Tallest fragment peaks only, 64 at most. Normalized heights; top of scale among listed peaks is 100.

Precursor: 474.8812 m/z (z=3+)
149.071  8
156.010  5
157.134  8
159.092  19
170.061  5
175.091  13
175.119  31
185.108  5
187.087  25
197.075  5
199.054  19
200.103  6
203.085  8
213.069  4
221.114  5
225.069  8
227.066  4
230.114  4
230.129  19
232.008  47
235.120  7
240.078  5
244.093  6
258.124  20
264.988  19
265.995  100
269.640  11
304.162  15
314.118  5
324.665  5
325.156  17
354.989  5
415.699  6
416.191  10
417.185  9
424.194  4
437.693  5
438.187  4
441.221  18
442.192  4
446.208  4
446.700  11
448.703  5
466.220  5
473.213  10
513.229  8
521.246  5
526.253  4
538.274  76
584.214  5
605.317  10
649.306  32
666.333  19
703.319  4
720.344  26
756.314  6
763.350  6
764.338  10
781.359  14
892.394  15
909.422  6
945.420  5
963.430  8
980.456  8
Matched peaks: none
Proposed sequence: none found

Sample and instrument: Organism: Chlamydomonas reinhardtii. The study examines how the LHC-like protein LHL4, induced by UV-B and blue light photoreceptor signalling in Chlamydomonas reinhardtii, protects photosystem II under light stress. Crosslinking mass spectrometry was applied to LHL4-containing blue native gel bands from thylakoids to map its interaction with monomeric photosystem II core complexes. Digest: trypsin. The measurements were made on Orbitrap Exploris 480.